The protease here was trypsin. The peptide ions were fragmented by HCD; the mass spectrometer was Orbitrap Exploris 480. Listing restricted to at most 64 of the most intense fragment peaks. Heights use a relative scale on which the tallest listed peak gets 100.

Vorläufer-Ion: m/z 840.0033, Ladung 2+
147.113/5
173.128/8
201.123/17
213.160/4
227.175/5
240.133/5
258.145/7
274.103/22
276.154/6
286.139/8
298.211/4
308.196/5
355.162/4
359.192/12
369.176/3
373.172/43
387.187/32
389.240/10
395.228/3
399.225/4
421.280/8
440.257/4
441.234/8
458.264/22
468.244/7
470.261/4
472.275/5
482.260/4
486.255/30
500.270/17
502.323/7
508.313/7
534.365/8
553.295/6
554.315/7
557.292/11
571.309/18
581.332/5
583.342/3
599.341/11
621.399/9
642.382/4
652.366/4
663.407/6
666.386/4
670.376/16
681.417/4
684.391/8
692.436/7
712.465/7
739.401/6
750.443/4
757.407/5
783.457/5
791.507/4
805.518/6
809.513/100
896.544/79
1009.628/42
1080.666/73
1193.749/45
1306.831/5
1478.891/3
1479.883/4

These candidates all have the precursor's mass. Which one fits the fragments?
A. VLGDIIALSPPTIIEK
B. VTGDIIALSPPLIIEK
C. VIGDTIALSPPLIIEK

Choice B (VTGDIIALSPPLIIEK).

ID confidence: 0.99
What each peak is: y1 at 147.113 | a2 at 173.128 | b2 at 201.123 | internal II at 227.175 | b3-H2O at 240.133 | b3 at 258.145 | internal TGD at 274.103 | y2 at 276.154 | internal GDI at 286.139 | internal IIA at 298.211 | internal PPL at 308.196 | b4-H2O at 355.162 | b4 at 373.172 | internal TGDI at 387.187 | y3 at 389.240 | internal LSPP at 395.228 | internal GDII at 399.225 | internal PPLI at 421.280 | a5 at 458.264 | b5-H2O at 468.244 | b5 at 486.255 | y4 at 502.323 | internal PPLII at 534.365 | b6-H2O at 581.332 | b6 at 599.341 | a7 at 642.382 | b7-H2O at 652.366 | internal PPLIIE at 663.407 | b7 at 670.376 | y6 at 712.465 | b8 at 783.457 | y7-H2O at 791.507 | y7 at 809.513 | y8 at 896.544 | y9 at 1009.628 | y10 at 1080.666 | y11 at 1193.749 | y12 at 1306.831 | y14 at 1478.891 | y14 isotope at 1479.883